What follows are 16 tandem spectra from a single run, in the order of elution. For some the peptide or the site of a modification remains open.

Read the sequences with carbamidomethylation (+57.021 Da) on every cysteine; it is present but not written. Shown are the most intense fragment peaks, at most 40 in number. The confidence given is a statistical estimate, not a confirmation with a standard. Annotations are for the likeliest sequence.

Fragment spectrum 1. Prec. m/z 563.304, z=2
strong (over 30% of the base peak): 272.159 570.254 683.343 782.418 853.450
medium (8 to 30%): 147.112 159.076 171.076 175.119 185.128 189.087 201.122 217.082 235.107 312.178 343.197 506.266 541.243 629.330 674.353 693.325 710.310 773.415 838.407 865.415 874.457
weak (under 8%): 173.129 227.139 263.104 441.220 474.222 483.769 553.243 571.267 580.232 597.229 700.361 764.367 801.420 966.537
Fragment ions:
175.119: y1 +R
312.178: y2 +H
441.220: y3 +E
570.254: y4 +E
683.343: y5 +L
782.418: y6 +V
853.450: y7 +A
966.537: y8 +I
483.769: y8++
159.076: b2 +SA
272.159: b3 +I
343.197: b4 +A
553.243: y4-NH3
185.128: int AI
Sequences that fit:
  SAIAVLEEHR selected as M+1 0.90
Organism: Bdellovibrio bacteriovorus

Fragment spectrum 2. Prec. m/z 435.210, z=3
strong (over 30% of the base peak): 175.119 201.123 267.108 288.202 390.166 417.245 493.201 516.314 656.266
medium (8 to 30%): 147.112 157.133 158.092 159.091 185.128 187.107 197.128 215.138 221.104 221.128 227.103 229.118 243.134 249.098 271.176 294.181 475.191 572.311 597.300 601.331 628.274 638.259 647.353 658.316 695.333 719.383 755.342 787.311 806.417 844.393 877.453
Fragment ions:
175.119: y1 +R
288.202: y2 +L
417.245: y3 +E
516.314: y4 +V
647.353: y5 +M
267.108: b2 +EH
493.201: b4 +PE
656.266: b5 +Y
787.311: b6 +M
158.092: y1-NH3
271.176: y2-NH3
249.098: b2-H2O
475.191: b4-H2O
638.259: b5-H2O
628.274: a5
201.123: int VE-CO
215.138: int EL-CO
227.103: int PE
229.118: int VE
243.134: int EL
390.166: int PEY
Sequences that fit:
  EHPEYMVELR selected as M+1 0.99
Organism: Bdellovibrio bacteriovorus

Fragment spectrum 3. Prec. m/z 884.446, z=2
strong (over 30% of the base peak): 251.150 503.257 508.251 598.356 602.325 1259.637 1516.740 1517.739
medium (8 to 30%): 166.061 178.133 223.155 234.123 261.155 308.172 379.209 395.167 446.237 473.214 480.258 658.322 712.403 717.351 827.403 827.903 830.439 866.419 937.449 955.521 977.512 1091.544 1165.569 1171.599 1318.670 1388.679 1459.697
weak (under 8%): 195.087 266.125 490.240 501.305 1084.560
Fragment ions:
261.155: y2 +NK
446.237: y5 +GGA
503.257: y6 +G
602.325: y7 +V
717.351: y8 +D
830.439: y9 +L
977.512: y10 +F
1091.544: y11 +N
1259.637: y13 +PA
1388.679: y14 +E
1516.740: y16 +GA
827.403: y17++ +H
251.150: b2 +LH
308.172: b3 +G
379.209: b4 +A
508.251: b5 +E
937.449: b9
1165.569: b11 +LD
490.240: b5-H2O
223.155: a2
480.258: a5
195.087: int HG
266.125: int HGA
395.167: int HGAE
658.322: int PANFLD
827.903: y17++ 13C
1517.739: y16 13C
Sequences that fit:
  LHGAEPANFLDVGGGANK selected as M+1 0.99
Organism: Bdellovibrio bacteriovorus

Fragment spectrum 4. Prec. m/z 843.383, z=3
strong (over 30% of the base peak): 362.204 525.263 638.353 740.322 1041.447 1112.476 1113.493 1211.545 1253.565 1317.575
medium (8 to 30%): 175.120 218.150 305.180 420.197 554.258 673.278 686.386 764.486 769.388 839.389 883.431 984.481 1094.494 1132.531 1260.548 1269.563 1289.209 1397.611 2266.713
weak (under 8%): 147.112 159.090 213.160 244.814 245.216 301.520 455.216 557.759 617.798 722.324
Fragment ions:
147.112: y1 +K
218.150: y2 +A
305.180: y3 +S
362.204: y4 +G
525.263: y5 +Y
638.353: y6 +I
769.388: y7 +M
883.431: y8 +N
984.481: y9 +T
1260.548: y11 +EM[+15.9949]
1317.575: y12 +G
554.258: b5
740.322: b7 +GE
839.389: b8 +V
420.197: b8++
1041.447: b10 +SD
1112.476: b11 +A
1211.545: b12 +V
1397.611: b14 +GE
1113.493: y10-H2O
Sequences that fit:
  HTSIN[+0.9840]GEVSDAVGEM[+15.9949]TNMIYGSAK 0.90
Organism: Bdellovibrio bacteriovorus

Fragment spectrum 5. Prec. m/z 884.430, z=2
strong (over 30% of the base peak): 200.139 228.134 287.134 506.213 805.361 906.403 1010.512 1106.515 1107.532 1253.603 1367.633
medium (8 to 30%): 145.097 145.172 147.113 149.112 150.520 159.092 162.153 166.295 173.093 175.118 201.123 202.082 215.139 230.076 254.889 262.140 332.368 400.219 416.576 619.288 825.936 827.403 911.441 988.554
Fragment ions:
147.113: y1 +K
262.140: y2 +D
506.213: y4 +DE
619.288: y5 +I
805.361: y7 +GE
906.403: y8 +T
1106.515: y10 +SI
1253.603: y11 +F
1367.633: y12 +N
173.093: b2 +TA
287.134: b3 +N
400.219: b4 +I
145.097: a2
200.139: int NI-CO
201.123: int SI
215.139: int IT
228.134: int NI
Sequences that fit:
  TANINFSITGEIDEDK selected as M+1 0.99
Organism: Bdellovibrio bacteriovorus

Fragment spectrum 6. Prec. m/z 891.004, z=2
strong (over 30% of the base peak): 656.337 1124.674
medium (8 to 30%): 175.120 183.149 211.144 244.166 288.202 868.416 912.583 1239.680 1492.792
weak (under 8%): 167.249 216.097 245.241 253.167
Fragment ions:
175.120: y1 +R
288.202: y2 +L
912.583: y8
1124.674: y10 +PD
1239.680: y11 +D
656.337: b6
868.416: b8 +PD
1492.792: b14
Sequences that fit:
  AALREDPDILLVGELR selected as M+1 0.90

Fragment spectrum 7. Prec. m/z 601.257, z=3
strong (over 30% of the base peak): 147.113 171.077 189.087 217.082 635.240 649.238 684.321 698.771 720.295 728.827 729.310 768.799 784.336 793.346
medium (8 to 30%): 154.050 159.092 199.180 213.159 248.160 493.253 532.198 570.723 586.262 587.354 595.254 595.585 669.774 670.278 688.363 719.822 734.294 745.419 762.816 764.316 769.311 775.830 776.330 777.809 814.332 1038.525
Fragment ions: no ion series assigned
Sequences that fit: unknown

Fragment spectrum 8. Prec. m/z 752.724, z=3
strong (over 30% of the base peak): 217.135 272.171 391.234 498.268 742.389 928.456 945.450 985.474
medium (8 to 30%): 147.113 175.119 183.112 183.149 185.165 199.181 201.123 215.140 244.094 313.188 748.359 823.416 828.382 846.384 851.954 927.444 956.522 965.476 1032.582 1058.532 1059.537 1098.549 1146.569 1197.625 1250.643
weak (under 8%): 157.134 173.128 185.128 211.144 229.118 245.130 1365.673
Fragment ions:
175.119: y1 +R
272.171: y2 +P
498.268: y4 +PE
742.389: y6 +PF
928.456: y8 +GE
985.474: y9 +G
1098.549: y10 +L
1197.625: y11 +V
201.123: b2 +VT
846.384: b8
945.450: b9 +V
1058.532: b10 +I
183.112: b2-H2O
828.382: b8-H2O
927.444: b9-H2O
173.128: a2
217.135: int PF-CO
244.094: int GGE
245.130: int PF
1059.537: b10 13C
Sequences that fit:
  VTATEDTQVIVLGGEPFPEPR selected as M+1 0.99
Organism: Bdellovibrio bacteriovorus

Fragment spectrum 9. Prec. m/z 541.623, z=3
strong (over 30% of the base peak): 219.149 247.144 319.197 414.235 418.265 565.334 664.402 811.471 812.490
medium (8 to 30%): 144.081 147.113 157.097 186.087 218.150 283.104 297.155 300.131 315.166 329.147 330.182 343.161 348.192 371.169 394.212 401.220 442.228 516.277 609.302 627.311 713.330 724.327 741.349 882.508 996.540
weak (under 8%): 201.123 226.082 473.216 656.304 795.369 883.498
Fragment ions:
147.113: y1 +K
218.150: y2 +A
319.197: y3 +T
418.265: y4 +V
565.334: y5 +F
664.402: y6 +V
811.471: y7 +F
882.508: y8 +A
157.097: b2 +VG
329.147: b4 +N[+0.9840]G
442.228: b5 +I
627.311: b7 +GQ
741.349: b8 +N
201.123: y2-NH3
609.302: b7-H2O
724.327: b8-NH3
795.369: b9-NH3
414.235: a5
186.087: int GQ
219.149: int FV-CO
247.144: int FV
300.131: int GQN
330.182: int FVT-H2O
343.161: int GN[+0.9840]GI
348.192: int FVT
371.169: int GQNA
394.212: int FVF
Sequences that fit:
  VGN[+0.9840]GIGQNAFVFVTAK 0.95
Organism: Bdellovibrio bacteriovorus

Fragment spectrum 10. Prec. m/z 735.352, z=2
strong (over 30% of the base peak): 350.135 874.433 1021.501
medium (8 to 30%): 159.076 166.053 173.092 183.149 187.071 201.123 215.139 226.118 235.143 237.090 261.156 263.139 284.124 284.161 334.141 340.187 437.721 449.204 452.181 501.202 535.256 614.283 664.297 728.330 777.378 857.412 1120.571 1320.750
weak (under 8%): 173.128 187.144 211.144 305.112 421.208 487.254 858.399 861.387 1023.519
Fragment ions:
535.256: y4
664.297: y5 +E
777.378: y6 +I
874.433: y7 +P
437.721: y7++
1021.501: y8 +F
1120.571: y9 +V
187.071: b2 +GE
350.135: b3 +Y
449.204: b4 +V
857.412: y7-NH3
159.076: a2
421.208: a4
183.149: int PI-CO
211.144: int PI
235.143: int YV-CO
263.139: int YV
340.187: int PIE
487.254: int FPIE
728.330: int PIECLN[+0.9840]
Sequences that fit:
  GEYVFPIECLN[+0.9840]K 0.65

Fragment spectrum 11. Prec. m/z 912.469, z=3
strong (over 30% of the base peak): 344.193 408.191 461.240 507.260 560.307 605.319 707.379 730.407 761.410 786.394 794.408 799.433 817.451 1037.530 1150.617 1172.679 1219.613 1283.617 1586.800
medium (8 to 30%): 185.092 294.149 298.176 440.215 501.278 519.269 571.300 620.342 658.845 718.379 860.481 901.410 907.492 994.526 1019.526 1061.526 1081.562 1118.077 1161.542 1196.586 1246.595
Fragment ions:
294.149: y2 +M[+15.9949]K
408.191: y3 +N
507.260: y4 +V
620.342: y5 +L
707.379: y6 +S
794.408: y7 +S
907.492: y8 +I
994.526: y9 +S
1081.562: y10 +S
1196.586: y11 +D
1283.617: y12 +S
185.092: b2 +SP
298.176: b3 +I
461.240: b4 +Y
560.307: b5 +V
718.379: b7 +GT
817.451: b8 +V
1037.530: b10 +YG
1150.617: b11 +I
344.193: y3-CH4SO
730.407: y7-CH4SO
1219.613: y12-CH4SO
799.433: b8-H2O
1019.526: b10-H2O
Sequences that fit:
  SPIYVGTVYGITTVSDSSISSLVNM[+15.9949]K selected as M+1 0.99
Organism: Bdellovibrio bacteriovorus

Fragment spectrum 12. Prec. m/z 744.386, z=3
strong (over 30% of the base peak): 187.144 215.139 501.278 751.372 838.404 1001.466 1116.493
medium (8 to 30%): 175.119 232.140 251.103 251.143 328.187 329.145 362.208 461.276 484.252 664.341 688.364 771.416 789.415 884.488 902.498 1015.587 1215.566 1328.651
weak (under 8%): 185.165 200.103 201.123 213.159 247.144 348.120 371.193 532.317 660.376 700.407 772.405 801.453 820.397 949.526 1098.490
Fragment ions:
175.119: y1 +R
501.278: y4 +PTQ
251.143: y4++
664.341: y5 +Y
751.372: y6 +S
838.404: y7 +S
1001.466: y8 +Y
1116.493: y9 +D
1215.566: y10 +V
1328.651: y11 +L
215.139: b2 +TL
362.208: b3 +F
461.276: b4 +V
532.317: b5 +A
660.376: b6 +Q
789.415: b7 +E
902.498: b8 +I
1015.587: b9 +L
484.252: y4-NH3
820.397: y7-H2O
1098.490: y9-H2O
884.488: b8-H2O
187.144: a2
185.165: int LV-CO
200.103: int AQ
213.159: int LV
247.144: int FV
251.103: int YS
328.187: int LVD
329.145: int AQE
371.193: int QEI
Sequences that fit:
  TLFVAQEILVDYSSYPTQR selected as M+1 0.99
Organism: Bdellovibrio bacteriovorus

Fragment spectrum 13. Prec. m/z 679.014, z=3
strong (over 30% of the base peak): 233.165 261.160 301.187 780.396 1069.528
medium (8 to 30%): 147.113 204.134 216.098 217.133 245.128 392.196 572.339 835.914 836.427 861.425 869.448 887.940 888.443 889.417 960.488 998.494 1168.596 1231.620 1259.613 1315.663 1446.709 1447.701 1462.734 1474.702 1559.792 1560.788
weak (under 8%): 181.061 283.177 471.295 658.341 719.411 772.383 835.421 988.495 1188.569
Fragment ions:
147.113: y1 +K
204.134: y2 +G
301.187: y3 +P
471.295: y5 +GL
572.339: y6 +T
719.411: y7 +F
998.494: y9 +E[+21.9819]Q
1069.528: y10 +A
1168.596: y11 +V
1315.663: y12 +F
658.341: y12++
1462.734: y13 +F
1559.792: y14 +P
780.396: y14++
887.940: y16++ +SQ
261.160: b2 +FL
1188.569: b10
283.177: y3-H2O
835.421: y15-H2O++
835.914: y15-NH3++
233.165: a2
216.098: int SQ
217.133: int PF-CO
245.128: int PF
392.196: int PFF
888.443: y16++ 13C
1560.788: y14 13C
Sequences that fit:
  FLSQPFFVAEQFTGLPGK plus a sodium ion in place of a proton (+21.982 Da), site not determined 0.90
Organism: Bdellovibrio bacteriovorus

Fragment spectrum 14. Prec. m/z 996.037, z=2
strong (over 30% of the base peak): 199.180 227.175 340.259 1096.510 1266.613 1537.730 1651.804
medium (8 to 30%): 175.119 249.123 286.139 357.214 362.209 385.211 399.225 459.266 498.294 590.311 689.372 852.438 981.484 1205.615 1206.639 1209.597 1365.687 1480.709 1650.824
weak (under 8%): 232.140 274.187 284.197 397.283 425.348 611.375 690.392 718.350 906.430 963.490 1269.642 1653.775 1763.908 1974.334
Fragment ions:
175.119: y1 +R
274.187: y2 +V
459.266: y4 +GQ
590.311: y5 +M
689.372: y6 +V
852.438: y7 +Y
981.484: y8 +E
1096.510: y9 +D
1209.597: y10 +L
1266.613: y11 +G
1365.687: y12 +V
1480.709: y13 +D
1537.730: y14 +G
1650.824: y15 +I
1763.908: y16 +I
227.175: b2 +IL
340.259: b3 +I
199.180: a2
284.197: int IIG
286.139: int IGD
385.211: int IGDV
397.283: int LIIG
399.225: int IIGD
Sequences that fit:
  ILIIGDVGLDEYVMGQVR selected as M+1 0.99
Organism: Bdellovibrio bacteriovorus

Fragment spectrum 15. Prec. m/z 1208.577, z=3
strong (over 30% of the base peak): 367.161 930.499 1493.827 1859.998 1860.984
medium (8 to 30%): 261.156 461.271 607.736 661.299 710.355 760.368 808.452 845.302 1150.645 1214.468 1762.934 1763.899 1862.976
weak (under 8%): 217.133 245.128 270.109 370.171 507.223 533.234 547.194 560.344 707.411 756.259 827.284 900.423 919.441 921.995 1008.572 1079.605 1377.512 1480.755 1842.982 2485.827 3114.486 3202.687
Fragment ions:
261.156: y2 +NK
461.271: y4 +SL
560.344: y5 +V
707.411: y6 +F
808.452: y7 +T
1008.572: y9 +SL
1079.605: y10 +A
1150.645: y11 +A
1493.827: y14 +PFV
1762.934: y17 +PGD
1859.998: y18 +P
930.499: y18++
845.302: b8
1214.468: b12
1377.512: b13 +Y
1842.982: y18-NH3
921.995: y18-NH3++
756.259: b7-H2O
827.284: b8-H2O
217.133: int PF-CO
245.128: int PF
270.109: int PGD
367.161: int PPGD
370.171: int APSN
533.234: int PSNAY
661.299: int PSNAYQ
Sequences that fit:
  M[+15.9949]GGSMMYAPSNAYQVGTPPGDPFVAASLTFVSLNK selected as M+2 0.30
  MGGSM[+15.9949]MYAPSNAYQVGTPPGDPFVAASLTFVSLNK selected as M+2 0.30
  MGGSMM[+15.9949]YAPSNAYQVGTPPGDPFVAASLTFVSLNK selected as M+2 0.30
Organism: Bdellovibrio bacteriovorus

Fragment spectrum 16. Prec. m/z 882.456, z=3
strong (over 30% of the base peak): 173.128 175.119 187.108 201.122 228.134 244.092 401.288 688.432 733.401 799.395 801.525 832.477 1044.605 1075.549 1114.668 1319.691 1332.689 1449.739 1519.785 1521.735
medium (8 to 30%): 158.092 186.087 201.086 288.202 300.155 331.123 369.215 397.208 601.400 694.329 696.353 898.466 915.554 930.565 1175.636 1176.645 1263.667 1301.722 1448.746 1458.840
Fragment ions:
175.119: y1 +R
288.202: y2 +I
401.288: y3 +L
601.400: y5 +SI
688.432: y6 +S
801.525: y7 +I
930.565: y8 +E
1044.605: y9 +N
1175.636: y10 +M
1319.691: y12 +GS
1448.746: y13 +E
1519.785: y14 +A
186.087: b2 +NA
799.395: b8
898.466: b9 +V
158.092: a2
173.128: int IS-CO
201.086: int AE
201.122: int IS
228.134: int VQ
244.092: int QD
300.155: int VAE
1176.645: y10 13C
1449.739: y13 13C
Sequences that fit:
  NAQDGISLVQVAEGSMNEISSILIR selected as M+1 0.75
  NAQDGISLVQ[+0.9840]VAEGSMNEISSILIR 0.20

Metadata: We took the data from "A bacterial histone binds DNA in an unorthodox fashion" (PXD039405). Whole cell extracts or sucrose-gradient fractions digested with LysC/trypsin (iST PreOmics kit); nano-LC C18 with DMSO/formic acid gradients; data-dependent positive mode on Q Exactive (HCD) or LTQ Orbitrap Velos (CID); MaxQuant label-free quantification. The sample: organism: Bdellovibrio bacteriovorus; material: cells; extract: whole cell extract; method: Q Exactive, HCD, 120 min gradient. Proteins were subjected to digestion with trypsin. Acquired with HCD fragmentation.